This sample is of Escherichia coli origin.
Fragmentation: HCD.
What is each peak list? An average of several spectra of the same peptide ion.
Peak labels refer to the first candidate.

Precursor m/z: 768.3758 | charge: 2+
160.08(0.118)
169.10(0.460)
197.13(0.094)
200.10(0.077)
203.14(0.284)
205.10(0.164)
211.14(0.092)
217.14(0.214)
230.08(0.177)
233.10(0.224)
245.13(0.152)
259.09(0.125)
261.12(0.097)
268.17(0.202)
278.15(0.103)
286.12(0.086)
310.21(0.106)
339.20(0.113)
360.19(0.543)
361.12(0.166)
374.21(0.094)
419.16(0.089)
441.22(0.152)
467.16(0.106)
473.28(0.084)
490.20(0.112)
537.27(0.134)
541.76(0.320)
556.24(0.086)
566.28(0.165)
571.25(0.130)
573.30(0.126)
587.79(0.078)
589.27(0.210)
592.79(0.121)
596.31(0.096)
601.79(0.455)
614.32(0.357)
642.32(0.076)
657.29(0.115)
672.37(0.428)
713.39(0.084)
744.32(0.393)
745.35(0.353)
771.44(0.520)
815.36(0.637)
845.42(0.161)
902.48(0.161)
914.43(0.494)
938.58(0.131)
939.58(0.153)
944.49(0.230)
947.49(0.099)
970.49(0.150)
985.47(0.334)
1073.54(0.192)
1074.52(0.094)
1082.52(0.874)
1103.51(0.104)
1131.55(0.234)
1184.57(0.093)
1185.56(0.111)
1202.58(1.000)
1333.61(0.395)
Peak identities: {"y2": 203.14, "y8": 947.49, "b2": 233.10, "b4": 419.16, "b5": 490.20, "b6": 589.27, "b8": 845.42, "b9": 944.49, "b10": 1073.54, "b10++": 537.27, "b11": 1202.58, "b11++": 601.79, "b12": 1333.61, "b3-H2O": 286.12, "b6-H2O": 571.25, "b11-H2O": 1184.57, "b11-NH3": 1185.56, "b11-H2O++": 592.79, "a2": 205.10}
Best match: MTADAVKQVEEMLA 0.99
Molecular formula: C64H110N16O23S2
Cleavages seen: 9 of 13
From protein: Large ribosomal subunit protein uL4 (rplD, P60723)
Location: 188-201